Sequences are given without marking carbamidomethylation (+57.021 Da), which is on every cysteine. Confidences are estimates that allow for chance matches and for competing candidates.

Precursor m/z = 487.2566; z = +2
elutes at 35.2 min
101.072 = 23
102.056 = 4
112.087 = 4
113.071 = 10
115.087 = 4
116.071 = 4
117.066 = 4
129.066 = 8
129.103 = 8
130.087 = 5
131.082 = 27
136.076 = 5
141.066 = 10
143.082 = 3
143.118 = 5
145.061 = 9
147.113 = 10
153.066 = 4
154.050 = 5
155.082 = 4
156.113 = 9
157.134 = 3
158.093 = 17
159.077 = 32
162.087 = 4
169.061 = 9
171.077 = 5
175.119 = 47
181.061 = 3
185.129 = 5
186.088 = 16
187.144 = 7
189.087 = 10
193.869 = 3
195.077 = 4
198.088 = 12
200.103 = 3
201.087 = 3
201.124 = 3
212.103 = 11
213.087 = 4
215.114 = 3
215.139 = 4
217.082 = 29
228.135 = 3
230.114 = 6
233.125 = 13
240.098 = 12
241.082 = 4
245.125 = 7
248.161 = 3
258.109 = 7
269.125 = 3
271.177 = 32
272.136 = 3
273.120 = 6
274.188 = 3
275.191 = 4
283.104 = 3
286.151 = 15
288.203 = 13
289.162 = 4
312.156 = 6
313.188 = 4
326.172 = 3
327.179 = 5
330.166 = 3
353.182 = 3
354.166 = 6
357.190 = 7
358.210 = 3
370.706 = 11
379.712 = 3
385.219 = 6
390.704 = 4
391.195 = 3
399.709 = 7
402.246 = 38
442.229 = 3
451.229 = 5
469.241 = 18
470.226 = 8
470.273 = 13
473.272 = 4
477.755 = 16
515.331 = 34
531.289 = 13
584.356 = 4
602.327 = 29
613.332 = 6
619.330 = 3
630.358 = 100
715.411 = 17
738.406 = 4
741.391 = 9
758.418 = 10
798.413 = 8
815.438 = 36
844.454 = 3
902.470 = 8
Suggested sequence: ASGQN[Deamidated]LNLR 99%
Elemental formula: C39H68N14O15; Mass error: -0.2 ppm; Matched intensity: 52%; From protein: Protein-glutamine gamma-glutamyltransferase K (TGM1, P22735); Order not shown by the fragments: none
Fragment matches: 101.072 imm(Q), 112.087 imm(R-NH3), 117.066 internal SG-CO, 131.082 a2, 141.066 b2-H2O, 145.061 internal SG, 158.093 y1-NH3, 159.077 b2, 175.119 y1, 186.088 internal GQ, 198.088 b3-H2O, 228.135 internal LN, 271.177 y2-NH3, 273.120 internal SGQ, 288.203 y2, 379.712 y6(2+), 385.219 y3-NH3, 399.709 y7-NH3(2+), 402.246 y3, 515.331 y4, 613.332 y5-NH3, 630.358 y5, 741.391 y6-NH3, 758.418 y6, 798.413 y7-NH3, 815.438 y7, 902.470 y8

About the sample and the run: Sample from Homo sapiens. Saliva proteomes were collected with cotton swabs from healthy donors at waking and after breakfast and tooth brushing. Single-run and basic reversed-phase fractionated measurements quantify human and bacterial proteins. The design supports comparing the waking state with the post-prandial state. Conditions of this sample: material: saliva; clinical group: healthy; fraction: 5. Peptides were produced with trypsin as the protease. Dissociation method: HCD.